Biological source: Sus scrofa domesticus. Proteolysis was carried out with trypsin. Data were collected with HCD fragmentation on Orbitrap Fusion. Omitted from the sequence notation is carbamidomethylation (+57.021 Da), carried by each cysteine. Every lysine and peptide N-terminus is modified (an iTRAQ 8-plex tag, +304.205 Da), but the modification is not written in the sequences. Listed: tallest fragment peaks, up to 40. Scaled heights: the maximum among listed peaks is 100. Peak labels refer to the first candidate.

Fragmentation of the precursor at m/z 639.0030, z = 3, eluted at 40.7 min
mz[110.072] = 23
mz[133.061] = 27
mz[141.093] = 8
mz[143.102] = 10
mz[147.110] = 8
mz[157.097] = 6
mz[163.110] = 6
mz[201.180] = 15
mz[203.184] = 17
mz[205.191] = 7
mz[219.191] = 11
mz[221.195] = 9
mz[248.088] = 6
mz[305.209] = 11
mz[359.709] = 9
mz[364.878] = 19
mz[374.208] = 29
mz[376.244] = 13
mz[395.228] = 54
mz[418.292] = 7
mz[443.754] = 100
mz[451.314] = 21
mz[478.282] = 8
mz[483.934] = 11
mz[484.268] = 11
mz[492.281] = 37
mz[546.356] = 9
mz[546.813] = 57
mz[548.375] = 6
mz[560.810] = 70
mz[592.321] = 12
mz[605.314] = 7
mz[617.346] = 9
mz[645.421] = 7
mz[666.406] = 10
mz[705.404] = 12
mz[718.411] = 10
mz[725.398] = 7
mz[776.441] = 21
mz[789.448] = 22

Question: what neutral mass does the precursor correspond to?
M = (m/z − 1.00728) × 3 = 1913.987 Da.

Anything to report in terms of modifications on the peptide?
No, there is none to report.

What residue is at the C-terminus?
Asparagine, symbol N.

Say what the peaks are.
* 133.06 = y1
* 248.09 = y2
* 718.41 = b3
* 359.71 = b3^2
* 789.45 = b4
* 395.23 = b4^2
* 443.75 = b5^2
* 492.28 = b6^2
* 560.81 = b7^2
* 617.35 = b8^2
* 725.40 = b10-H2O^2
* 592.32 = internal PPHIF
* 110.07 = H immonium
* 305.21 = cleaved tag

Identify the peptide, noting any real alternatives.
RQEAPPHIFSISDN [almost certain, 99%]

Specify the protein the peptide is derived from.
Myosin-2 (MYH2, Q9TV63), residues 148 to 161; it is shared, with other genes numbering 17.

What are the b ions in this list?
b3, b4, b5, b6, b7 and b8.